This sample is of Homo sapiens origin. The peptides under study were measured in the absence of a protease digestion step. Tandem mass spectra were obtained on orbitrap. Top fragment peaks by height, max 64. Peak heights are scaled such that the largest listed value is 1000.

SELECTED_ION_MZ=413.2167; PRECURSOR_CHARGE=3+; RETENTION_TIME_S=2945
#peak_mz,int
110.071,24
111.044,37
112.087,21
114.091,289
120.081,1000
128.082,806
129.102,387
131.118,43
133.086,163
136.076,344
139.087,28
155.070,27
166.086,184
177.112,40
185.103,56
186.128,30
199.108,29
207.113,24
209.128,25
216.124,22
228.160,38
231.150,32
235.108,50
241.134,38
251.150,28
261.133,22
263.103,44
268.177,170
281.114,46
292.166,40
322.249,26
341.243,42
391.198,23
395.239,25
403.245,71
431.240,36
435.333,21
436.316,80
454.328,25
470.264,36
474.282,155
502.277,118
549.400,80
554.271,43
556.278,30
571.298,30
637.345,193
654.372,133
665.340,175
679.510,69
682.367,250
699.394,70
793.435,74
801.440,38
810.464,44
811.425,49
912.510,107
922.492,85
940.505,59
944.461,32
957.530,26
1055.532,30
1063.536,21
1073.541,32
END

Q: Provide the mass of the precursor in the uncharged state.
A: Multiplying (m/z − 1.00728) by 3 gives a neutral mass of 1236.628 Da.

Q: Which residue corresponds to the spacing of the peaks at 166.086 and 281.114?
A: The gap amounts to 115.028; the matching residue is aspartate (D) at residue mass 115.027.

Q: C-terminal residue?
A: F (phenylalanine).

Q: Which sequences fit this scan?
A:
- KRYAYKFDF, almost certain

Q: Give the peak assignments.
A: 166.086 y(1), 281.114 y(2), 556.278 y(4), 682.367 b(5), 810.464 b(6), 957.530 b(7), 263.103 y(2)-H2O, 268.177 b(2)-NH3, 431.240 b(3)-NH3, 216.124 b(3)-NH3²⁺, 502.277 b(4)-NH3, 251.150 b(4)-H2O²⁺, 665.340 b(5)-NH3, 793.435 b(6)-NH3, 940.505 b(7)-NH3, 470.264 b(7)-H2O²⁺, 1055.532 b(8)-NH3, 654.372 a(5), 207.113 int(YA-CO), 235.108 int(YA), 292.166 int(YK), 391.198 int(KFD), 554.271 int(RYAY), 112.087 immonium R-NH3, 120.081 immonium F, 136.076 immonium Y